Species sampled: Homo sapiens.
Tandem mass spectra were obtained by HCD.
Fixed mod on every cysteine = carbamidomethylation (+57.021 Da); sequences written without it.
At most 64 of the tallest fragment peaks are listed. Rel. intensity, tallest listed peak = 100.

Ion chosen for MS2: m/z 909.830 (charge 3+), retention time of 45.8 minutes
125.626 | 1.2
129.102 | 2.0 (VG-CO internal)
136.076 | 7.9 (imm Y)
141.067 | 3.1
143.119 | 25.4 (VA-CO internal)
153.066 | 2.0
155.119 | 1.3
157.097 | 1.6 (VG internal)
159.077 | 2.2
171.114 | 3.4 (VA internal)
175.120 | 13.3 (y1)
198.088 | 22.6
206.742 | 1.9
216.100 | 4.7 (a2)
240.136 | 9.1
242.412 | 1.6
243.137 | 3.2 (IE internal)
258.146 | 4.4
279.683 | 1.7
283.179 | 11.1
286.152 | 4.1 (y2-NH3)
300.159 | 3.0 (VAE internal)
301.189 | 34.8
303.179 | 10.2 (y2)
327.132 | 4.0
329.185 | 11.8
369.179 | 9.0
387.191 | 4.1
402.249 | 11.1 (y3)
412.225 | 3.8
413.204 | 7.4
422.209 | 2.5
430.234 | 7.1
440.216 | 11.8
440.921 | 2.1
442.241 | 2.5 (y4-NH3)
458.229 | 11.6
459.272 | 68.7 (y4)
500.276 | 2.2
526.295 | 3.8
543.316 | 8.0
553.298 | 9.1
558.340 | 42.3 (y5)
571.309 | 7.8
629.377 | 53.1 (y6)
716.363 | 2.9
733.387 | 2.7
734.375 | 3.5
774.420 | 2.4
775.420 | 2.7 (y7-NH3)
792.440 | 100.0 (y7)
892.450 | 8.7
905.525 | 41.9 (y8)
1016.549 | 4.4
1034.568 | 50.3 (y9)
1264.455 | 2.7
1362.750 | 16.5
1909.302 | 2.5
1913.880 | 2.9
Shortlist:
* QDRVAEVAAQ[Deamidated]ARARGIEIYAVGVQR - 75%
* QDRVAEVAAQARARGIEIYAVGVQR selected as M+1 - 10%
* Q[Deamidated]DRVAEVAAQARARGIEIYAVGVQR - 5%
Source protein: Matrilin-4 (MATN4, O95460) | Protein positions: 151-175 | Taxon: Homo sapiens | Precursor neutral mass: 2726.468 Da